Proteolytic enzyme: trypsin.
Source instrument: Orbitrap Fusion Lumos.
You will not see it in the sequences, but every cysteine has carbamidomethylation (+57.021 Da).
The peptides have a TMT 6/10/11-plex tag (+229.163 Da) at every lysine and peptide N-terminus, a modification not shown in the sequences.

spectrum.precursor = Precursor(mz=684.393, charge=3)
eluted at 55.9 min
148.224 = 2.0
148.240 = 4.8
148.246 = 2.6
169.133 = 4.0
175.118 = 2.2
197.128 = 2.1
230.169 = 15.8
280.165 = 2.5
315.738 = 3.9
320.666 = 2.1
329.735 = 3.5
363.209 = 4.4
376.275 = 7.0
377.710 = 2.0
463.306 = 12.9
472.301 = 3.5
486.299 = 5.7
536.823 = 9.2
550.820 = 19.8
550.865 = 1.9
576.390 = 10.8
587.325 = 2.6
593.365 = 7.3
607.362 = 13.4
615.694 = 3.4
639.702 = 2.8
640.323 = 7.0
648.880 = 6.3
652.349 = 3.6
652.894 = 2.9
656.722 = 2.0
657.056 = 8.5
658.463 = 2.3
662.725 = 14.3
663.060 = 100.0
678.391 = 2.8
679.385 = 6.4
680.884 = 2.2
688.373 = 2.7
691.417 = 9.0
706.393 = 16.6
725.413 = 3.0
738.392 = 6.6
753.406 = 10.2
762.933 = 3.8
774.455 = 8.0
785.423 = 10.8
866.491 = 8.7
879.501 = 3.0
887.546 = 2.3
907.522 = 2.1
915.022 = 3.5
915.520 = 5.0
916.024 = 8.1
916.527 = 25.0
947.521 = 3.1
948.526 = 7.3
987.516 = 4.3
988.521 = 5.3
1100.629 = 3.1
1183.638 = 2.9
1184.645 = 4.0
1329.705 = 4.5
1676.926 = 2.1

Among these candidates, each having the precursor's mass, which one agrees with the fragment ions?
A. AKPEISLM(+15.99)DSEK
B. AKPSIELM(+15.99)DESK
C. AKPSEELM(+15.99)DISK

The answer is AKPSEELM(+15.99)DISK, option C.

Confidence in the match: secure
Annotation:
ion	m/z
parent-CH4SO+++	663.060
b6++	550.820
intact tag	230.169
b7++	607.362
y2+	463.306
y3+	576.390
y4+	691.417
y5-CH4SO+	774.455
y1+	376.275
b9++	738.392
b5++	486.299
y10-CH4SO+	1329.705
b2++	329.735
b6+	1100.629
parent-H2O+++	678.391
b2+	658.463
b8++	680.884